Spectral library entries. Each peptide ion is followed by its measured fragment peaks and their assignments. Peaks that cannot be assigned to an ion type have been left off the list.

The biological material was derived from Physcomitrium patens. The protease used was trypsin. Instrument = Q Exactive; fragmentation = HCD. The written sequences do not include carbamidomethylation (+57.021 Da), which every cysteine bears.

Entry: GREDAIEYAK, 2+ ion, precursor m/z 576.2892
102.055 (35%) [immonium E]
129.103 (80%) [y1-18]
130.086 (62%) [y1-17]
136.076 (100%) [immonium Y]
147.113 (71%) [y1]
197.103 (13%) [b2-17]
201.124 (20%) [y2-17]
218.149 (53%) [y2]
381.213 (28%) [y3]
386.186 (10%) [b7^2]
458.198 (22%) [b4]
642.320 (25%) [b6]
771.366 (94%) [b7]
934.442 (56%) [b8]
1005.460 (40%) [b9]
Certainty: 99%

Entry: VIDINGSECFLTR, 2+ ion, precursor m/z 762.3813
120.081 (10%) [immonium F]
175.119 (18%) [y1]
185.165 (100%) [a2]
201.123 (39%) [internal ID-28]
213.159 (41%) [b2]
229.118 (16%) [internal ID]
276.168 (8%) [y2]
328.186 (97%) [b3]
536.319 (9%) [y4]
696.353 (18%) [y5]
825.386 (10%) [y6]
912.423 (17%) [y7]
969.449 (56%) [y8]
1066.465 (14%) [y9-17]
1083.491 (86%) [y9]
1196.568 (20%) [y10]
1294.552 (10%) [y11-17]
1311.602 (64%) [y11]
Certainty: 99%

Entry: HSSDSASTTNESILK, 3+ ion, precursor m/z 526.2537
110.071 (100%) [immonium H]
129.102 (33%) [y1-18]
130.086 (45%) [y1-17]
147.113 (79%) [y1]
161.091 (9%) [internal ST-28]
171.076 (16%) [internal ST-18]
175.072 (6%) [internal SS]
175.108 (9%) [internal TT-28]
185.092 (8%) [internal TT-18]
189.086 (9%) [internal ST]
197.104 (7%) [a2]
201.125 (7%) [internal SI]
203.102 (7%) [internal TT]
225.098 (44%) [b2]
242.185 (10%) [y2-18]
244.092 (20%) [internal NE]
248.592 (12%) [b5-18^2]
260.196 (43%) [y2]
284.111 (8%) [b6-18^2]
293.116 (6%) [b6^2]
294.120 (8%) [b3-18]
336.632 (6%) [b7^2]
373.279 (10%) [y3]
378.153 (8%) [b8-18^2]
427.156 (35%) [b4]
428.673 (12%) [b9-18^2]
460.315 (25%) [y4]
486.192 (7%) [b10-17^2]
496.179 (64%) [b5-18]
514.186 (65%) [b5]
557.230 (11%) [a6]
567.215 (52%) [b6-18]
585.226 (59%) [b6]
589.359 (24%) [y5]
654.247 (48%) [b7-18]
672.255 (10%) [b7]
703.401 (63%) [y6]
755.298 (7%) [b8-18]
773.316 (7%) [b8]
786.430 (9%) [y7-18]
787.424 (7%) [y7-17]
804.446 (55%) [y7]
905.489 (18%) [y8]
992.526 (13%) [y9]
Certainty: 99%